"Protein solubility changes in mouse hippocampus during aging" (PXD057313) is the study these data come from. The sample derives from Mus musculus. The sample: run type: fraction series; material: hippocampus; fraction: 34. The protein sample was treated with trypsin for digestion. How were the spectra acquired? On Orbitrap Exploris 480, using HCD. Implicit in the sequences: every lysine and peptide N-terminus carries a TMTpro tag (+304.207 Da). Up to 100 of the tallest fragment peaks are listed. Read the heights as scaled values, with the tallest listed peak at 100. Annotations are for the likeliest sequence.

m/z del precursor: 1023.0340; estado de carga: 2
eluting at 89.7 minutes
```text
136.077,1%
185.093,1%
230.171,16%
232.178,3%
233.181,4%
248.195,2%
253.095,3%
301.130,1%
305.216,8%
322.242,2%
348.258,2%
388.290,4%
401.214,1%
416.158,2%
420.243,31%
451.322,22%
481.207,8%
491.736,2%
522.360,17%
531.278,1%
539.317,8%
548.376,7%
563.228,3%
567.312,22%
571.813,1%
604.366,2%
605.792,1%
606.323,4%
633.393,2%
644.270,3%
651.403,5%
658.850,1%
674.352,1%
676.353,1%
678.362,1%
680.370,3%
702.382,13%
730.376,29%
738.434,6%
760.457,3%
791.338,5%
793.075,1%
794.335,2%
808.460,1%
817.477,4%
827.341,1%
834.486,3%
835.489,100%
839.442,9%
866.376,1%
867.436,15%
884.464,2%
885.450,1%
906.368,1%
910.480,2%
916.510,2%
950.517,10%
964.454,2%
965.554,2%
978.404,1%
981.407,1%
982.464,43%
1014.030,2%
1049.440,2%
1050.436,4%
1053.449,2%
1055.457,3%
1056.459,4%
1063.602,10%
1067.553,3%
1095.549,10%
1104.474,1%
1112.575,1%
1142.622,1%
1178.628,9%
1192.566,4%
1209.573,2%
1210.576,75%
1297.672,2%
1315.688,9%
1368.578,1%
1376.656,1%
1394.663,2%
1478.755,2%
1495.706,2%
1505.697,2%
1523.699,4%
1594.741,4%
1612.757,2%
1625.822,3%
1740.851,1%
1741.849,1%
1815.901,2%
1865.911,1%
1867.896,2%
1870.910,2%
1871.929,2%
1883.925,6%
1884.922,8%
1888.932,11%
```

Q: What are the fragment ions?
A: 451.322 -> y1 | 522.360 -> y2 | 651.403 -> y3 | 738.434 -> y4 | 835.489 -> y5 | 950.517 -> y6 | 1063.602 -> y7 | 1178.628 -> y8 | 1315.688 -> y9 | 1478.755 -> y10 | 1625.822 -> y11 | 420.243 -> b1 | 567.312 -> b2 | 730.376 -> b3 | 867.436 -> b4 | 982.464 -> b5 | 1095.549 -> b6 | 1210.576 -> b7 | 605.792 -> b7 2+ | 1394.663 -> b9 | 1523.699 -> b10 | 1594.741 -> b11 | 633.393 -> y3-H2O | 817.477 -> y5-H2O | 1297.672 -> y9-H2O | 964.454 -> b5-H2O | 1192.566 -> b7-H2O | 1376.656 -> b9-H2O | 1505.697 -> b10-H2O | 539.317 -> a2 | 702.382 -> a3 | 839.442 -> a4 | 1067.553 -> a6 | 1495.706 -> a10 | 1014.030 -> parent-H2O 2+ | 185.093 -> internal-PS | 253.095 -> internal-HD | 301.130 -> internal-YH | 416.158 -> internal-YHD | 481.207 -> internal-HDLD | 563.228 -> internal-FYHD | 136.077 -> imm Y | 305.216 -> whole tag

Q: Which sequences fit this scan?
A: DFYHDLDPSEAK
Estimated confidence: very high

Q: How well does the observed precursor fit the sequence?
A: Expected m/z 1023.0272; deviation +6.6 ppm.

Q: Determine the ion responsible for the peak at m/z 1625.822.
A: m/z 1625.822, ion y11, the last 11 residues (FYHDLDPSEAK), charge 1+.

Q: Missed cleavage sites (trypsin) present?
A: Zero missed sites.

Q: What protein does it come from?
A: Heat shock 70 kDa protein 12A (Hspa12a, Q8K0U4), residues 120 to 131.